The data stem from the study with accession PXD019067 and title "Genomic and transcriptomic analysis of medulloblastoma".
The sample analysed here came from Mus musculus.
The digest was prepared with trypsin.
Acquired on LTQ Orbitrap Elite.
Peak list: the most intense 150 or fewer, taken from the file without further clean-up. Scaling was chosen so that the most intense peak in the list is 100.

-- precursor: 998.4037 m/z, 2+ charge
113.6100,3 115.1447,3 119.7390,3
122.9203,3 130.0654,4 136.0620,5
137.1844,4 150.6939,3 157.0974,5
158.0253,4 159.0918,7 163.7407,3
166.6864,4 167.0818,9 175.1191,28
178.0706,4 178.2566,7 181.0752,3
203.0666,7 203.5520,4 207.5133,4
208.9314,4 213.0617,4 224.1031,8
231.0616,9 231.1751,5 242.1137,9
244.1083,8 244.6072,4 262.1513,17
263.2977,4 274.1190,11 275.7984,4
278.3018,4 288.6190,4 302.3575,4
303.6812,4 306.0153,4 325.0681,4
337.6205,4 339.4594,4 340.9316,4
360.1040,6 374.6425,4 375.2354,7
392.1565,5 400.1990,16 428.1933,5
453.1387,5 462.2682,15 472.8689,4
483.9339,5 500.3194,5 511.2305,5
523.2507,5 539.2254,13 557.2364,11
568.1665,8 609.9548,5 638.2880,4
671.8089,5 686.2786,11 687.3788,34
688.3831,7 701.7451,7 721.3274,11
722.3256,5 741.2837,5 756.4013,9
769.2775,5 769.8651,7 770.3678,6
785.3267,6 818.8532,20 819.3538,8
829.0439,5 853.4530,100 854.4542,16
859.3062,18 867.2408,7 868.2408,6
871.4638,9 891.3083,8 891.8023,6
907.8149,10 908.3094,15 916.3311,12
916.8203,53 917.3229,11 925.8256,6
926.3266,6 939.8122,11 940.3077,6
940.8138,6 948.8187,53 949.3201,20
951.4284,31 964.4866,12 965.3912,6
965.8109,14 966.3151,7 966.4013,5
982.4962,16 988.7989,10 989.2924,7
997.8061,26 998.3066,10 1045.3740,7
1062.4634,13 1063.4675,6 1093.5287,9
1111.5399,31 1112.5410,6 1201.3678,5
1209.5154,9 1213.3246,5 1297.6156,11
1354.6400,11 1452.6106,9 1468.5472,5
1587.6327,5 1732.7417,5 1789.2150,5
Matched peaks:
159.0918,immonium W
175.1191,y1
203.0666,a2
224.1031,internal-PSG-H2O
231.0616,b2
242.1137,internal-PSG
244.1083,internal-GW
262.1513,y2
360.1040,b3
375.2354,y3
428.1933,internal-PSGW
462.2682,y4
557.2364,internal-PSGWE
686.2786,internal-PSGWEE
687.3788,y6
688.3831,y6 isotope
756.4013,y7-H3PO4
769.2775,b7-H2O
769.8651,y14-H3PO4++
770.3678,y14-H3PO4++ isotope
818.8532,y14++
819.3538,y14++ isotope
853.4530,y8-H3PO4
854.4542,y8-H3PO4 isotope
916.3311,b8
951.4284,y8
982.4962,y9-H3PO4
1045.3740,b9
1062.4634,y9-H2O
1063.4675,y9-H2O isotope
1111.5399,y10-H3PO4
1112.5410,y10-H3PO4 isotope
1209.5154,y10
1297.6156,y11-H3PO4
1354.6400,y12-H3PO4
1452.6106,y12
Match: DDEPSGWEEPS(ph)PQSISR [99%]
Modified residues: phosphorylation on S11
Chemical formula: C80H119N22O36P
Precursor error: +1.7 ppm
Bonds covered: 11 of 16
Source protein: Trinucleotide repeat-containing gene 6B protein (Tnrc6b, Q8BKI2)
Taxon: Mus musculus
Precursor neutral mass: 1994.793 Da
Order not fixed by the main ion series: P4-S5, G6-W7, P10-S11, P12-Q13